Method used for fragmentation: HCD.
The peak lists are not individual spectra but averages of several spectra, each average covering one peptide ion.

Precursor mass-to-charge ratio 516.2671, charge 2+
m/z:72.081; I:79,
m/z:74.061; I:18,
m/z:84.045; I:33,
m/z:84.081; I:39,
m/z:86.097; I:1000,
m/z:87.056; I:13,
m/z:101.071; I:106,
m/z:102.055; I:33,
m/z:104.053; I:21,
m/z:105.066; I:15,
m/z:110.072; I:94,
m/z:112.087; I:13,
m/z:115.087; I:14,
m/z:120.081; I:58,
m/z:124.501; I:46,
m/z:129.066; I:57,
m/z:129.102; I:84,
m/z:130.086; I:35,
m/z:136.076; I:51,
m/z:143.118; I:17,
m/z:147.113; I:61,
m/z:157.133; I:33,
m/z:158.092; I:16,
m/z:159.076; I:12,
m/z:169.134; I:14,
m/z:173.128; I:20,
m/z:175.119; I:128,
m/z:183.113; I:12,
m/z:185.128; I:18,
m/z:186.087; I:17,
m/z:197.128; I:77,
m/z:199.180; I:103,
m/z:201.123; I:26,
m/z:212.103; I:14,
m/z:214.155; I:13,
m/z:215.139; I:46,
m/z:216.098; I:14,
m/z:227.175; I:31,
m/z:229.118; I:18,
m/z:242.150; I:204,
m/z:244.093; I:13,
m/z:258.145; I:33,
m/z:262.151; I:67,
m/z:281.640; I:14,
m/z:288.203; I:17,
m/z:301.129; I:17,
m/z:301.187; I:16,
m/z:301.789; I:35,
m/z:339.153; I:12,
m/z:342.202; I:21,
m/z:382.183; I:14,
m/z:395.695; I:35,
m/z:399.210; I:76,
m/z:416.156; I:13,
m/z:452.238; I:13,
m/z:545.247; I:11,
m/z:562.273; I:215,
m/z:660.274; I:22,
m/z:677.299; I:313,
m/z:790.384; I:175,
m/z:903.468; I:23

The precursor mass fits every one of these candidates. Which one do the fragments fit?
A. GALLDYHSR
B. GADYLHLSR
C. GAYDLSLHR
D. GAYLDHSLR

Final answer: A, GALLDYHSR. Per candidate, the matched b and y ions number 13 for A, 6 for B, 4 for C and 5 for D.

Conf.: firm
Identified fragments: imm. L/I = 86.097, a2 = 101.071, imm. H = 110.072, imm. R-NH3 = 112.087, b2 = 129.066, imm. Y = 136.076, int. AL-CO = 157.133, y1-NH3 = 158.092, y1 = 175.119, int. AL = 185.128, int. LL-CO = 199.180, int. LD-CO = 201.123, a3 = 214.155, int. LL = 227.175, int. LD = 229.118, b3 = 242.150, y2 = 262.151, y4++ = 281.640, int. YH = 301.129, y5++ = 339.153, int. LLD = 342.202, y3-NH3 = 382.183, y6++ = 395.695, y3 = 399.210, int. DYH = 416.156, y7++ = 452.238, y4-NH3 = 545.247, y4 = 562.273, y5-NH3 = 660.274, y5 = 677.299, y6 = 790.384, y7 = 903.468